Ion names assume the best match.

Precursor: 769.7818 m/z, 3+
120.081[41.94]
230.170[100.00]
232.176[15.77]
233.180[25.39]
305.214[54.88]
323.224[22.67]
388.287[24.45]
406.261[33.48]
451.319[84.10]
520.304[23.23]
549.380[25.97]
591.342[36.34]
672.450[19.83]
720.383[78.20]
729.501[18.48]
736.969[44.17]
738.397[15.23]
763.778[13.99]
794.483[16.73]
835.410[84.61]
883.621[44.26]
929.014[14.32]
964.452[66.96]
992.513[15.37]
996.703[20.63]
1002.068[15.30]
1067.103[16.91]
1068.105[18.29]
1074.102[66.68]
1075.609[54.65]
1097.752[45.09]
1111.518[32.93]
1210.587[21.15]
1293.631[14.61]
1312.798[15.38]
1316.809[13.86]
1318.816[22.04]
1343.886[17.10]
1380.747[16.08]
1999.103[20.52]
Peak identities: 451.319: y1 +K(tmtpro), 883.621: y2 +K(tmtpro), 996.703: y3 +I, 1097.752: y4 +T, 549.380: y4²⁺, 1343.886: y6 +FV, 672.450: y6²⁺, 736.969: y7²⁺ +E, 794.483: y8²⁺ +N(deam), 406.261: b1 +(tmtpro)-T, 520.304: b2 +N, 591.342: b3 +A, 720.383: b4 +E, 835.410: b5 +N(deam), 964.452: b6 +E, 1111.518: b7 +F, 1210.587: b8 +V, 929.014: b11²⁺ +TIK(tmtpro), 1293.631: b9-H2O, 763.778: p-H2O³⁺, 120.081: Imm-F, 305.214: cleaved tag
Peptide call: (tmtpro)-TNAEN(deam)EFVTIK(tmtpro)K(tmtpro) (prob. 99%)
Mods: a TMTpro tag on the N-terminus, deamidation on N5, a TMTpro tag on K11 and a TMTpro tag on K12 | Molecular formula: C85[13C]21H174N18[15N]6O31 | Monoisotopic mass: 2306.3303 Da | Error: -2.9 ppm | Matched intensity: 63% | Bond coverage: 11 of 11 | Precursor neutral mass: 2306.324 Da

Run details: The biological source of the sample is Homo sapiens. Enzyme: trypsin. Acquired on Orbitrap Exploris 480 with HCD.